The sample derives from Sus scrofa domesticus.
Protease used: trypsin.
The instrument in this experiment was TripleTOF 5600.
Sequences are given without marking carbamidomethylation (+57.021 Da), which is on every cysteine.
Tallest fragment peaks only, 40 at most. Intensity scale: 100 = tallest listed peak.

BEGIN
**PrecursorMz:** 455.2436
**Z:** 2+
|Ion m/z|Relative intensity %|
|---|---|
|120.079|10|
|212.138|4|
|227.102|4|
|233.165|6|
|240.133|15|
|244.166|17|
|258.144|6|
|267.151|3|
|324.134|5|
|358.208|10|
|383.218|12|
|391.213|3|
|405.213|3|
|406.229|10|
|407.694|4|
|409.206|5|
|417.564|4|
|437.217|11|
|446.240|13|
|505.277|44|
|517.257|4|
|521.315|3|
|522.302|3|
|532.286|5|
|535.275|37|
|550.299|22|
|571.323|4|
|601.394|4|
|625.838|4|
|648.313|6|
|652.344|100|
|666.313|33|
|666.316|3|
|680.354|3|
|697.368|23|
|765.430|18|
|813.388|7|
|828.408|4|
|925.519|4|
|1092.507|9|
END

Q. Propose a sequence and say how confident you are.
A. GSLFFNPK (0.99)

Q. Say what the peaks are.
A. Imm-F (120.079) | b3-H2O (240.133) | y2 (244.166) | b3 (258.144) | y3 (358.208) | y6++ (383.218) | b4 (405.213) | parent-H2O++ (446.240) | y4 (505.277) | b6-H2O (648.313) | y5 (652.344) | y6 (765.430)